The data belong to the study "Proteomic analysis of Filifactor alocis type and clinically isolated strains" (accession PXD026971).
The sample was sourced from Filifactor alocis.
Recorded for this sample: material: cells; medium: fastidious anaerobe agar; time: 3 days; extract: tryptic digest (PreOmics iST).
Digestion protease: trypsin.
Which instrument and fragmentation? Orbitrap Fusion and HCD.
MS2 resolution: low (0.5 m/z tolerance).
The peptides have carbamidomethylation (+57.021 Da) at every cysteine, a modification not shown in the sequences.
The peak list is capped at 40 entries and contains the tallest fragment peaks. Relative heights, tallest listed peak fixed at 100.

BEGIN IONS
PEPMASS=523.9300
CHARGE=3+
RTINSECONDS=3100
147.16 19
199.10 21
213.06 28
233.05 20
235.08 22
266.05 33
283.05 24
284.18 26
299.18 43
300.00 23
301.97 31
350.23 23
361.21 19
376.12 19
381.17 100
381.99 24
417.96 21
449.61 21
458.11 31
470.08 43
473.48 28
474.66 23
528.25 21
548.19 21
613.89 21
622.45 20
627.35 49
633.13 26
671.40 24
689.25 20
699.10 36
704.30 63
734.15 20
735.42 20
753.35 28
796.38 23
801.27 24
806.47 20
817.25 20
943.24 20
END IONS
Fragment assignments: 147.16 = y1 | 266.05 = y2-H2O | 284.18 = y2 | 299.18 = a2 | 350.23 = b5 2+ | 381.17 = y3 | 381.99 = y3 isotope | 528.25 = y4 | 622.45 = y10 2+ | 627.35 = y5 | 704.30 = y11 2+ | 796.38 = b6
Interpretation: YYKDEPFVFPHK, probability 0.99
Modified residues: none; Theoretical neutral mass: 1568.7664 Da; Matched intensity: 40%; Protein: N-acetyl-gamma-glutamyl-phosphate reductase (argC, D6GTX7); Position in protein: 269-280; Species: Filifactor alocis; Precursor neutral mass: 1568.768 Da